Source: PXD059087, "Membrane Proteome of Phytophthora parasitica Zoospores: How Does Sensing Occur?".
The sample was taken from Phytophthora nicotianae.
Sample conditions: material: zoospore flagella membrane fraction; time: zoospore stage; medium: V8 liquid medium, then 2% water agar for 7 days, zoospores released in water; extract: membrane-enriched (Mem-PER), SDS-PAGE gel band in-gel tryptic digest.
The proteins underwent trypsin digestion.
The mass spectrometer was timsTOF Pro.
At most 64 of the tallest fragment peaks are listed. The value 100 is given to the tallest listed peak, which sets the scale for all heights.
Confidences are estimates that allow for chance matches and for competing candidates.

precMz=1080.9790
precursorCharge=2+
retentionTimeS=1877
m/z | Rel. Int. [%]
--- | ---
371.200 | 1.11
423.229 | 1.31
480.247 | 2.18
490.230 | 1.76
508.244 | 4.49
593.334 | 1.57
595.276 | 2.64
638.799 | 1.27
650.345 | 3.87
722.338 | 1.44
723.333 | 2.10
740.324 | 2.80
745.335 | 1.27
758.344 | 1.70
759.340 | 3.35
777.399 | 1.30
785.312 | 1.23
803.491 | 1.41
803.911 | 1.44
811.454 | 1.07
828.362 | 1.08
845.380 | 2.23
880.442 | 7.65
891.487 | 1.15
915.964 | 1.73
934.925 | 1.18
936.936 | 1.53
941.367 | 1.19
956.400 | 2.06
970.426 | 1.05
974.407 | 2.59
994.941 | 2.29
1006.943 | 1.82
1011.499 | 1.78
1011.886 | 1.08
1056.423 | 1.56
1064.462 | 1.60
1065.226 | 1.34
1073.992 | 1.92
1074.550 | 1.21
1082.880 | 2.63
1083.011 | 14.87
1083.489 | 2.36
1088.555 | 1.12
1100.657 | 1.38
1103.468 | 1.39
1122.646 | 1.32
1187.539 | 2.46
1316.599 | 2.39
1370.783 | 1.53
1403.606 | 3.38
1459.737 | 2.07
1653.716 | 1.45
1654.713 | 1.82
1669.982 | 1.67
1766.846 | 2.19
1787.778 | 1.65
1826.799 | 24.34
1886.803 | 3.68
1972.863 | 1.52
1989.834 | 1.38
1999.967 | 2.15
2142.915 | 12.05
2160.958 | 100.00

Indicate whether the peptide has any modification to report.
Yes, it has carbamidomethylation on C11.

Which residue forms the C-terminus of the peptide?
Residue: lysine (K).

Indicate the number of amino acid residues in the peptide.
Length: 19 residues.

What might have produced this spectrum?
TATYASYSEFC[+57.0215]TEGGIEFK (confidence 0.99)

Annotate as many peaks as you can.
{"y3": 423.229, "a5": 480.247, "b5-H2O": 490.230, "b5": 508.244, "y5": 593.334, "b6": 595.276, "y6": 650.345, "b7-H2O": 740.324, "b7": 758.344, "b8": 845.380, "y8": 880.442, "b9-H2O": 956.400, "b9": 974.407, "y17++": 994.941, "b10-H2O": 1103.468, "y10": 1187.539, "y11": 1316.599, "y12": 1403.606, "y14": 1653.716, "y14 isotope": 1654.713, "precursor": 2160.958}

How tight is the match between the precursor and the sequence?
That is an error of +3.6 ppm, since the calculated m/z is 1080.9752.

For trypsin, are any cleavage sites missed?
No missed sites.

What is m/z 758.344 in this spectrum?
m/z: 758.344 | Ion: b7 | Description: the first 7 residues (TATYASY), charge 1+